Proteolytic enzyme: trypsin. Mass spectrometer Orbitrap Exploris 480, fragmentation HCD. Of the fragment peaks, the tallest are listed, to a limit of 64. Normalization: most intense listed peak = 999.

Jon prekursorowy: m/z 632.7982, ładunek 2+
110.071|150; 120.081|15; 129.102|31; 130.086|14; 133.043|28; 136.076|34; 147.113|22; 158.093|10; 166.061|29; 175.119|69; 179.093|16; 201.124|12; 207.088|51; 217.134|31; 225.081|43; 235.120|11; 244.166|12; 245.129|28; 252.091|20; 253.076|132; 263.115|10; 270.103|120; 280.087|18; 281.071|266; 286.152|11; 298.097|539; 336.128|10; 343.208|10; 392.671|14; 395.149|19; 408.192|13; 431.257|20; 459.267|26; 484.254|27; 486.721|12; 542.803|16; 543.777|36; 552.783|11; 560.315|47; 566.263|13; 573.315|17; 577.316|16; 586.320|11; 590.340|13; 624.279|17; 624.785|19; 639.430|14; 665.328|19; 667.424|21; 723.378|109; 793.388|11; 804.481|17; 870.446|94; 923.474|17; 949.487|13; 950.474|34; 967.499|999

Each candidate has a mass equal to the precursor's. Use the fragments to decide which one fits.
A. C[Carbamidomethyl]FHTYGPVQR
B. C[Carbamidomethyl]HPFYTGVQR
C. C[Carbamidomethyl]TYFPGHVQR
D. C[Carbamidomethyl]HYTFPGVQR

B, sequence C[Carbamidomethyl]HPFYTGVQR. Matches (b and y ions) = 2 for A, 10 for B, 2 for C and 6 for D.

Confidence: 99%
Peak identities: 110.071 -> H immonium | 120.081 -> F immonium | 133.043 -> a1 | 136.076 -> Y immonium | 158.093 -> y1-NH3 | 175.119 -> y1 | 217.134 -> internal PF-CO | 235.120 -> internal HP | 245.129 -> internal PF | 270.103 -> a2 | 280.087 -> b2-H2O | 286.152 -> y2-NH3 | 298.097 -> b2 | 395.149 -> b3 | 408.192 -> internal PFY | 459.267 -> y4 | 484.254 -> y8²⁺ | 543.777 -> y9-H2O²⁺ | 552.783 -> y9²⁺ | 560.315 -> y5 | 566.263 -> internal PFYTG | 624.279 -> precursor-NH3²⁺ | 624.785 -> precursor-NH3²⁺ iso1 | 665.328 -> internal PFYTGV | 723.378 -> y6 | 870.446 -> y7 | 949.487 -> y8-H2O | 950.474 -> y8-NH3 | 967.499 -> y8